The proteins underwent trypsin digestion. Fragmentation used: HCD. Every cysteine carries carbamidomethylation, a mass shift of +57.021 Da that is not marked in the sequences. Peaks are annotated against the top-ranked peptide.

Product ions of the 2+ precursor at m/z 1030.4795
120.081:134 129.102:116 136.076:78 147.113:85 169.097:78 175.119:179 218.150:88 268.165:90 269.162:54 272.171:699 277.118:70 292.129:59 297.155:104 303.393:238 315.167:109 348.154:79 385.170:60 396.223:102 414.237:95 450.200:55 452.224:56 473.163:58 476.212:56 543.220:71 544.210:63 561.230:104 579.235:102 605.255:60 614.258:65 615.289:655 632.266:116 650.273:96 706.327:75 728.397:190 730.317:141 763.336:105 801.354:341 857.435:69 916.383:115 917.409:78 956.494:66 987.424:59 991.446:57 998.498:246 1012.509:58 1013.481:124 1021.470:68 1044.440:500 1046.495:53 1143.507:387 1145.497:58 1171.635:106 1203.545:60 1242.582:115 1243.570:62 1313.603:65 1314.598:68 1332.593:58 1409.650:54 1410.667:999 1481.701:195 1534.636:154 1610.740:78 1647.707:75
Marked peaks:
ion	m/z
imm. F	120.081
imm. Y	136.076
AP internal	169.097
y1	175.119
PAV internal	268.165
FE internal	277.118
SGF internal	292.129
FEA internal	348.154
b5	450.200
y3	452.224
b6-H2O	561.230
b6	579.235
y4	615.289
b7-H2O	632.266
b7	650.273
y5	730.317
y6	801.354
y7	916.383
y8	987.424
b11-H2O	998.498
p-H2O²⁺	1021.470
y9	1044.440
y10	1143.507
y11	1242.582
y12	1313.603
y12 M+1	1314.598
y13	1410.667
y14	1481.701
y15	1610.740
Peptide matches:
1) ASSGFEAPAVVGADAN[+0.9840]YYNR | 99%
Chemical formula: C90H130N24O32 | Theoretical neutral mass: 2058.9283 Da | Bond coverage: 14 of 19 | Neutral mass: 2058.944 Da | Stretches of unproven order: A1-F5, Y18-N19